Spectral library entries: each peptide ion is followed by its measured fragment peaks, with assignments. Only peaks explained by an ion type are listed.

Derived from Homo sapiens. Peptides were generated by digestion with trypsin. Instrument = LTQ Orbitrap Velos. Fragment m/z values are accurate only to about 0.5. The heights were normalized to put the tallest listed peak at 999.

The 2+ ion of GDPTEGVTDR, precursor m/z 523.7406
391.2 76 y3
392.1 14 y3 13C
428.7 27 y8-18(2+)
437.8 999 y8(2+)
482.1 22 b5-18
490.2 16 y4
500.1 90 b5
501.1 18 b5 13C
514.7 327 precursor-18(2+)
547.2 127 y5
548.2 28 y5 13C
656.3 75 b7
657.3 19 b7 13C
676.3 37 y6
757.3 13 b8
777.3 21 y7
874.4 41 y8
875.4 13 y8 13C
Posterior probability: 0.99

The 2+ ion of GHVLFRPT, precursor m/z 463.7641
167.1 28 a2
178.0 86 b2-17
195.0 468 b2
217.1 104 y2
266.2 13 a3
276.2 60 b3-18
294.2 708 b3
355.8 27 b6(2+)
373.3 75 y3
374.3 14 y3 13C
407.3 290 b4
408.3 54 b4 13C
454.8 239 precursor-18(2+)
520.2 408 y4
521.2 110 y4 13C
554.3 73 b5
555.2 18 b5 13C
633.3 999 y5
634.3 343 y5 13C
710.4 232 b6
711.4 88 b6 13C
732.5 893 y6
733.4 345 y6 13C
Posterior probability: 0.99